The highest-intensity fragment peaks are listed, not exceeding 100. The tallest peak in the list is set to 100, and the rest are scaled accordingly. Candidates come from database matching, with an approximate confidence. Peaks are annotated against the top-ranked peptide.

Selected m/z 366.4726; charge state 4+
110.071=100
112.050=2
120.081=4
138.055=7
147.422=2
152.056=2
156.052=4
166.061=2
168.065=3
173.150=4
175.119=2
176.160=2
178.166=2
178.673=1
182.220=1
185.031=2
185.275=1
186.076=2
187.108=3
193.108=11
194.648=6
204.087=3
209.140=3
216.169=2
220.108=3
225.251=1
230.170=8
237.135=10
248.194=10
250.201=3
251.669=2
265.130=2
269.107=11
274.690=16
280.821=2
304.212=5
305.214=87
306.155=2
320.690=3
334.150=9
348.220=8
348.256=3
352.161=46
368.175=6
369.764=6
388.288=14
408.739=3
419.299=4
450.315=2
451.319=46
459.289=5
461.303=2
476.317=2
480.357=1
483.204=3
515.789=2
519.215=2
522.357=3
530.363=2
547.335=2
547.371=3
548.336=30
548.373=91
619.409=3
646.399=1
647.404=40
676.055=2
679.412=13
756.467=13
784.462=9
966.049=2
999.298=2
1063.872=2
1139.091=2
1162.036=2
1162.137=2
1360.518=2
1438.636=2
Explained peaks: 110.071 (immonium H), 209.140 (internal-VH-CO), 237.135 (internal-VH), 269.107 (internal-HM), 274.690 (y(2)(2+)), 305.214 (whole tag), 352.161 (internal-DVH), 368.175 (internal-VHM), 408.739 (y(4)(2+)), 451.319 (y(1)), 483.204 (internal-DVHM), 515.789 (y(6)(2+)), 530.363 (y(2)-H2O), 548.336 (b(2)), 548.373 (y(2)), 619.409 (a(3)), 647.404 (b(3)), 679.412 (y(3)), 756.467 (a(4)), 784.462 (b(4))
Shortlist:
* K(+304.21)DVHMPK(+304.21) [0.80]
* (+304.21)-KDVHMPK(+304.21) [0.15]
Neutral mass: 1461.861 Da

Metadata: The sample material stems from Rattus norvegicus. The sample: material: hippocampus; time: young adult (8 weeks old at start); extract: phosphopeptide enrichment; tmt mix: ethanol gavage and water gavage rats; fraction: 10. Peptides were generated by digestion with trypsin. These spectra were measured on Q Exactive HF.